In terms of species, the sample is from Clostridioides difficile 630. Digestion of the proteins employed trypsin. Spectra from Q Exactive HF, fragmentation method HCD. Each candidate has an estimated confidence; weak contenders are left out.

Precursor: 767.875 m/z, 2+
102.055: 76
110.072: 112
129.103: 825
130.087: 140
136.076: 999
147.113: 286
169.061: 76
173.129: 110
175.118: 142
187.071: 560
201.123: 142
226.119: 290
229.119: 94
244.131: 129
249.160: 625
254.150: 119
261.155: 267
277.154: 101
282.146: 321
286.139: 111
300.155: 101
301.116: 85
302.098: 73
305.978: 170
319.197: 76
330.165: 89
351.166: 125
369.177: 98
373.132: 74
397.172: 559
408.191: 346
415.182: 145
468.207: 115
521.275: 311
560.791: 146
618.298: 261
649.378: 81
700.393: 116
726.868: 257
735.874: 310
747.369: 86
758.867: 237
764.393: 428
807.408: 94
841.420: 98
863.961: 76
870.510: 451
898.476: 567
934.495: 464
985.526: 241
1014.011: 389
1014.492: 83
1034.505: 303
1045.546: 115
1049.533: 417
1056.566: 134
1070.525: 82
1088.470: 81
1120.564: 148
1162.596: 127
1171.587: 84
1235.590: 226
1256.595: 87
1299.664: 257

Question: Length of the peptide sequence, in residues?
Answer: A total of 14 residues.

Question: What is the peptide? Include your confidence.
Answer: EGLDADGLDKLM(+15.99)NK (confidence 99%)

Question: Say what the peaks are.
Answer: 102.055 a1; 129.103 y1-H2O; 130.087 y1-NH3; 147.113 y1; 169.061 b2-H2O; 187.071 b2; 201.123 int LD-CO; 229.119 int LD; 244.131 y2-NH3; 261.155 y2; 282.146 b3-H2O; 286.139 int GLD; 300.155 b3; 302.098 int DAD; 397.172 b4-H2O; 408.191 y3; 415.182 b4; 468.207 b5-H2O; 521.275 y4; 560.791 y10++; 618.298 y11++; 649.378 y5; 735.874 p-CH4SO++; 747.369 y6-NH3; 758.867 p-H2O++; 764.393 y6; 870.510 y8-CH4SO; 934.495 y8; 985.526 y9-CH4SO; 1049.533 y9; 1056.566 y10-CH4SO; 1120.564 y10; 1235.590 y11; 1256.595 b12-H2O

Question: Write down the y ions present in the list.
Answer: y1, y2, y3, y4, y5, y6, y8, y9, y10 and y11.